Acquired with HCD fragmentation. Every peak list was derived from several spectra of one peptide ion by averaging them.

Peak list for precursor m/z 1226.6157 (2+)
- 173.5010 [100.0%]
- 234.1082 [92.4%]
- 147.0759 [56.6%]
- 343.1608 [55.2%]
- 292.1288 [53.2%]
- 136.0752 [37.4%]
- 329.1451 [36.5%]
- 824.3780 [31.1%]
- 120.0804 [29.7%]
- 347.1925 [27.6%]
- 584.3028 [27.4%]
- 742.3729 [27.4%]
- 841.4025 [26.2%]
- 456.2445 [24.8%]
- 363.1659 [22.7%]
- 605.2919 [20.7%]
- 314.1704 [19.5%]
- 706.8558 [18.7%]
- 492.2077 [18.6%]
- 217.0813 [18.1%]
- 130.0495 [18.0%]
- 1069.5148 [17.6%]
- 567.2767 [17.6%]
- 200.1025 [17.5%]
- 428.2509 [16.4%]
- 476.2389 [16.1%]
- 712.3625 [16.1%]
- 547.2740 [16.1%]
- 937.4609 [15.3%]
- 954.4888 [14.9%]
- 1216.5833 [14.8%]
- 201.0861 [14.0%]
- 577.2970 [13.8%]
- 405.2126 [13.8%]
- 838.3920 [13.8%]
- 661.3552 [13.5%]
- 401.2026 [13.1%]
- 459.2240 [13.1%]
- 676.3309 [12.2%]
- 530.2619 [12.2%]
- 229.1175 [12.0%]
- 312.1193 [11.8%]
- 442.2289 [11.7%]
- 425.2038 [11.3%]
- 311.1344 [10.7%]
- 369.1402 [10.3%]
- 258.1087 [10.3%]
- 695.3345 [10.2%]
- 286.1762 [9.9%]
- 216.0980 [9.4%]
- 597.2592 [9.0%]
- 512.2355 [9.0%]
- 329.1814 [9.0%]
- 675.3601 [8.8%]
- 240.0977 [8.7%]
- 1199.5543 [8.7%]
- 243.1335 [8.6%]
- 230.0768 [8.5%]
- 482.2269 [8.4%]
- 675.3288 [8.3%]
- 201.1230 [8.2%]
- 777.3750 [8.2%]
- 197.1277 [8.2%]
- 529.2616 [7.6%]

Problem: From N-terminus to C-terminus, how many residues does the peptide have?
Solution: A total of 21 residues.

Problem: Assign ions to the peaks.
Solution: imm. F = 120.0804, y1-17 = 130.0495, imm. Y = 136.0752, y1 = 147.0759, internal QA = 200.1025, internal AE = 201.0861, a2 = 201.1230, y2-18 = 216.0980, y2-17 = 217.0813, b2 = 229.1175, internal DN = 230.0768, y2 = 234.1082, internal QE-18 = 240.0977, internal EI = 243.1335, internal QE = 258.1087, internal LTA = 286.1762, internal YQ = 292.1288, internal QAE-18 = 311.1344, internal AEL = 314.1704, internal QAE = 329.1451, y3-18 = 329.1814, b3 = 343.1608, y3 = 347.1925, internal YQA = 363.1659, internal AELS = 401.2026, internal LYQ = 405.2126, a4 = 428.2509, internal QAEL = 442.2289, b4 = 456.2445, y4 = 476.2389, internal YQAE = 492.2077, y5-18 = 529.2616, y5 = 547.2740, b5-17 = 567.2767, b5 = 584.3028, y6 = 675.3288, b6-17 = 695.3345, b6 = 712.3625, b7-17 = 824.3780, y7 = 838.3920, b7 = 841.4025, b8-17 = 937.4609, b8 = 954.4888, b9 = 1069.5148, b10-17 = 1199.5543, b10 = 1216.5833

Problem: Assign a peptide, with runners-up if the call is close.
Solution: LDNLQQEIDFLTALYQAELSQ (99%)

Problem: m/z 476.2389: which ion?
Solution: That's y4 at m/z 476.2389, in other words the last 4 residues (ELSQ), charge 1+.

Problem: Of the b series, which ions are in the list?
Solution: b2, b3, b4, b5, b6, b7, b8, b9 and b10.